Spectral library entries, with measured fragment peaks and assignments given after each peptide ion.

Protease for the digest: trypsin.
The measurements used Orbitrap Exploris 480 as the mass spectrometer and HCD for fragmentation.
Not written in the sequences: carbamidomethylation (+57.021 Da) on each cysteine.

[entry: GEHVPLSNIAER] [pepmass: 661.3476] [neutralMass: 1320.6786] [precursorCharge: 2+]
MZ,RelativeIntensity,label
110.071,15,imm. H
119.951,1,
120.081,2,
129.102,53,
130.086,3,
147.113,4,
156.077,2,
171.113,1,
175.119,7,y1+
197.165,9,
209.140,6,int(HV-CO)
214.192,3,
217.082,1,
218.150,2,
224.176,2,
225.160,2,
237.135,6,int(HV)
242.187,4,
246.109,1,
258.109,1,
267.109,1,int(EH)
275.172,5,
276.134,2,
288.109,1,
289.093,2,
296.136,2,a3+
306.120,13,b3-H2O+
312.156,1,
324.130,59,b3+
329.218,1,
330.166,3,
375.201,1,y3+
386.203,2,int(SNIA)
395.204,10,a4+
401.203,3,
404.214,4,
405.182,1,
412.219,1,int(PLSN)
423.198,14,b4+
458.260,1,
468.211,1,
515.246,3,
525.300,1,int(PLSNI)
532.272,4,
543.350,2,
548.272,1,
571.345,1,
642.382,2,
645.378,1,
652.353,1,
679.340,7,
689.358,3,y6+
750.377,12,
802.442,3,y7+
863.463,7,
881.484,2,y8-H2O+
882.471,4,y8-NH3+
899.493,100,y8+
933.438,2,
992.505,4,
998.562,10,y9+
1061.527,2,
1079.536,29,
1192.621,8,
Match confidence: 99%

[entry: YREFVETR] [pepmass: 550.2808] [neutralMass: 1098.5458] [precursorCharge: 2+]
MZ,RelativeIntensity,label
110.071,100,
112.087,13,imm. R-NH3
115.087,7,
116.071,5,
129.102,36,
130.086,10,
136.076,32,imm. Y
138.066,7,
147.113,13,
157.108,7,y1-H2O+
158.092,13,y1-NH3+
164.118,9,
171.149,22,
173.092,10,
175.119,91,y1+
187.144,11,
199.144,6,
201.087,8,
209.140,64,
237.135,35,
274.188,15,
276.167,47,y2+
286.152,18,
288.146,9,
303.145,13,b2-NH3+
338.183,6,
384.188,7,
387.272,6,
433.746,22,
442.751,31,
451.757,22,
488.248,6,
488.319,14,
488.775,14,
528.266,6,
531.766,9,
532.262,13,
540.771,68,
587.316,8,
588.317,8,
599.351,14,
611.234,7,
651.349,9,y5+
660.331,6,
694.271,9,
695.351,9,b5+
700.399,9,
701.402,10,
728.395,5,
743.368,6,
762.376,5,y6-H2O+
780.389,23,y6+
796.398,14,a6+
807.359,11,
824.394,35,b6+
834.369,6,
835.376,13,
860.429,20,
861.432,71,
899.367,7,
919.464,5,y7-NH3+
924.435,6,
925.438,7,b7+
960.501,27,
Match confidence: 99%

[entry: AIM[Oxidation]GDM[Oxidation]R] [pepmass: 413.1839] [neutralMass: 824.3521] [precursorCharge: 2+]
MZ,RelativeIntensity,label
110.071,13,
112.087,9,imm. R-NH3
115.087,6,
129.102,27,
130.086,12,
136.076,49,
147.113,10,
157.133,100,a2+
159.092,21,
166.050,7,
170.060,6,
175.119,30,y1+
183.076,14,
185.128,21,b2+
193.098,6,
200.103,6,
257.125,7,
258.157,35,y2-CH4SO+
272.136,6,
272.176,7,
289.124,17,
289.163,13,
291.641,7,
322.154,22,y2+
342.165,6,
365.701,14,
372.224,7,
382.183,6,
386.178,12,
400.194,11,
400.230,30,
404.727,6,
430.204,20,y4-CH4SO+
468.232,6,
475.745,12,
483.902,30,
484.236,17,
484.571,7,
486.218,6,
494.201,30,y4+
497.210,11,
504.253,14,
513.241,42,
514.909,7,
520.585,8,
520.914,29,
521.247,18,
521.581,11,
526.310,7,
526.589,22,
526.924,14,
532.765,76,
545.755,11,
550.215,9,
557.243,8,
567.275,17,
577.239,78,y5-CH4SO+
581.769,6,
590.278,16,
626.335,12,
639.393,7,
641.237,33,y5+
668.274,9,
713.366,25,
Match confidence: 95%